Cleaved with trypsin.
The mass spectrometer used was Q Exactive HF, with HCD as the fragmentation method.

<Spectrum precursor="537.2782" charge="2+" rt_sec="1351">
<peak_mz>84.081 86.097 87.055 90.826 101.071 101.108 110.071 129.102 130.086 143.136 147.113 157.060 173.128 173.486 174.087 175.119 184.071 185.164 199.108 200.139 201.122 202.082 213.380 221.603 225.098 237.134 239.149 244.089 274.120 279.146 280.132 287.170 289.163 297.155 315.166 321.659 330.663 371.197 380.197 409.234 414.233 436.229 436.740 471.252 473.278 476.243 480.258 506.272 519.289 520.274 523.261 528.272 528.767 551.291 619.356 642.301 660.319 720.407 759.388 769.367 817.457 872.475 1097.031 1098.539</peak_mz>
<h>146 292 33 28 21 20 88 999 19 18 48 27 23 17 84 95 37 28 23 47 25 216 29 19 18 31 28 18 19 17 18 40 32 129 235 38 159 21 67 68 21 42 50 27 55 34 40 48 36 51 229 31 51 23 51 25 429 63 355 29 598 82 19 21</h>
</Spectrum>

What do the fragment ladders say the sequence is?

The 2+ precursor at m/z 537.2782 corresponds to a neutral mass of 1072.542 Da.

y series, C-terminal end first, starting from the mass of water plus a proton (19.018):
y1 175.119: +156.101 = R
y2 289.163: +114.044 = N
y3 436.229: +147.066 = F
y4 523.261: +87.032 = S
y5 660.319: +137.058 = H
y6 759.388: +99.069 = V
y7 872.475: +113.087 = L/I
The last y ion falls 201.07 short of MH+, which corresponds to a gap (could be N + S, in either order)

b ions in order from the N-terminus, measured from a proton (1.007):
b2 202.082: +201.075 = a gap (could be N + S, in either order)
b3 315.166: +113.084 = L/I
b4 414.233: +99.067 = V
b5 551.291: +137.058 = H

So far the sequence reads [gap 201.075]LVHSFNR, with masses in place of the unread parts. L stands for leucine or isoleucine, which have the same mass.

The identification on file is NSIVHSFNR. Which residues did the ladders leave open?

201.075: NS, 201.075 by calculation
Total: 1072.541 Da calculated, 1072.542 Da from the precursor.

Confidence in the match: 99%
Matched peaks:
175.119  y1
289.163  y2
436.229  y3
523.261  y4
660.319  y5
330.663  y5^2
759.388  y6
380.197  y6^2
872.475  y7
436.740  y7^2
480.258  y8^2
202.082  b2
315.166  b3
414.233  b4
551.291  b5
321.659  y5-H2O^2
471.252  y8-H2O^2
184.071  b2-H2O
297.155  b3-H2O
87.055  a1
174.087  a2
287.170  a3
528.272  parent-H2O^2
528.767  parent-NH3^2
173.128  SI-CO internal
201.122  SI internal
225.098  HS internal
237.134  VH internal
86.097  L/I immonium
110.071  H immonium
Probably mixed in: GAKPTIIMSR (2+), giving y4 506.272, y5 619.356, y6 720.407, y7 817.457